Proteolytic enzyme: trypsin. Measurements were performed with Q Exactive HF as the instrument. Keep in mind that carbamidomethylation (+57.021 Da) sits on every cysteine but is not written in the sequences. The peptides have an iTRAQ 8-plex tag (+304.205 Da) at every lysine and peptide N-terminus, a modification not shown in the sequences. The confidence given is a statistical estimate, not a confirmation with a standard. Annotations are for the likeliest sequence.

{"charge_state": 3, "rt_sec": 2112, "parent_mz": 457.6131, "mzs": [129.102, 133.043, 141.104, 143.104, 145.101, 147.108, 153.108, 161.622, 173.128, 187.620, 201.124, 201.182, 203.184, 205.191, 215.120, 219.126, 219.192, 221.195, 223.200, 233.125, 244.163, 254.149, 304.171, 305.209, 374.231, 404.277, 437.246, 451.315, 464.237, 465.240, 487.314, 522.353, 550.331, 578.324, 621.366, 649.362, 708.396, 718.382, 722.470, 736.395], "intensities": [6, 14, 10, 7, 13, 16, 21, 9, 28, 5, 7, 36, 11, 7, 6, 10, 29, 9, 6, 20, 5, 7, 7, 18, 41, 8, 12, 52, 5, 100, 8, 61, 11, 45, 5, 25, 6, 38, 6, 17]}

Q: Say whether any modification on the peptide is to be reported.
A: Nope.

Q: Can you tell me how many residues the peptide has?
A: 7 residues.

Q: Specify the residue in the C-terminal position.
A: K = lysine.

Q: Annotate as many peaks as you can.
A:
* 133.043 = immonium C(cam)
* 173.128 = int SI-CO
* 201.124 = int SI
* 305.209 = tag ion
* 437.246 = a1
* 451.315 = y1
* 465.240 = b1
* 522.353 = y2
* 550.331 = a2
* 578.324 = b2
* 621.366 = a3
* 649.362 = b3
* 708.396 = a4
* 718.382 = b4-H2O
* 722.470 = y4
* 736.395 = b4

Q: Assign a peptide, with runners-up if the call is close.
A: CLASIAK - confident

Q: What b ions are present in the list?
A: b1, b2, b3 and b4.

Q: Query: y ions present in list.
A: y1, y2 and y4.

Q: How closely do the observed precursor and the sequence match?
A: The calculated m/z is 457.6144, so the error is -2.8 ppm.

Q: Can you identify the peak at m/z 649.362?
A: The peak at m/z 649.362 is assigned to b3, which represents the first 3 residues (CLA), charge 1+.